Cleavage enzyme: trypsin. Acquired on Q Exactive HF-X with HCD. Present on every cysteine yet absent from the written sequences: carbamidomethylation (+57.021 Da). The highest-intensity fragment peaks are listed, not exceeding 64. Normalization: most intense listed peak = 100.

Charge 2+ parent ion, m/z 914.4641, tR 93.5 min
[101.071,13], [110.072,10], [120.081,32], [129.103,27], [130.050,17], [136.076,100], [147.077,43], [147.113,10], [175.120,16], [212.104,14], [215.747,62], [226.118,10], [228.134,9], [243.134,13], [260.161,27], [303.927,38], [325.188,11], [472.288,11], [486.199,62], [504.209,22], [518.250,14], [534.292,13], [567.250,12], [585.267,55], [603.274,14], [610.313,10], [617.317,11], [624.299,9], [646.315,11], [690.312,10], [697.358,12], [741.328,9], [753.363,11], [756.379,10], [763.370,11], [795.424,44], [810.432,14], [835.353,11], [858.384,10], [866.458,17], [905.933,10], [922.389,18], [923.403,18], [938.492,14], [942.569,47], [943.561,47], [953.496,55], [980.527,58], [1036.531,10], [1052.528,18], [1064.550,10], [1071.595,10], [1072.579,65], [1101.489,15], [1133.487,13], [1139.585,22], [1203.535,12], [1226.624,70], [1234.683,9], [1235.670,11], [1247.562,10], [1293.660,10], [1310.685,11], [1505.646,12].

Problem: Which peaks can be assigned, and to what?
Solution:
| m/z | ion |
|---|---|
| 147.08 | y1 +Q |
| 260.16 | y2 +L |
| 518.25 | y5 +NGS |
| 646.32 | y6 +Q |
| 534.29 | b4 |
| 697.36 | b5 +Y |
| 810.43 | b6 +L |
| 938.49 | b7 +Q |
| 1310.69 | b10 +MLQ |
| 130.05 | y1-NH3 |
| 243.13 | y2-NH3 |
| 1052.53 | b8-NH3 |
| 1293.66 | b10-NH3 |
| 101.07 | immonium Q |
| 136.08 | immonium Y |

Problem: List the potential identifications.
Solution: LYKEYLQMLQNGSLQ - 90%